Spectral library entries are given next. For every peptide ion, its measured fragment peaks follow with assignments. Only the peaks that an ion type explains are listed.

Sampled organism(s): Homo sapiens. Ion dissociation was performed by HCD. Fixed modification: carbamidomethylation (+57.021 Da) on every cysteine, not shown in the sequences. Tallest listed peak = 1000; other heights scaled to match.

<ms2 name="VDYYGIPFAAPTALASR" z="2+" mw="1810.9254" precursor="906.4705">
<x>1271.709 1101.605 1084.585 1004.550 857.485 786.445 715.408 711.334 683.339 598.249 570.255 551.303 499.182 442.161 387.203 384.155 378.165 334.176 327.133 316.165 299.139 279.097 245.128 217.133 136.076</x>
<h>58 1000 21 29 48 56 83 21 32 61 38 28 123 21 14 45 40 19 34 20 40 20 16 17 78</h>
<ann>"y13" "y11" "y11-NH3" "y10" "y9" "y8" "y7" "b6" "a6" "b5" "a5" "y11(2+)" "internal-DYYG" "internal-DYY" "internal-PFAA" "internal-YYG" "b3" "internal-YGI" "internal-YY" "internal-PFA" "internal-YY-CO" "internal-DY" "internal-PF" "internal-PF-CO" "immonium Y"</ann>
</ms2>
Match probability: 0.99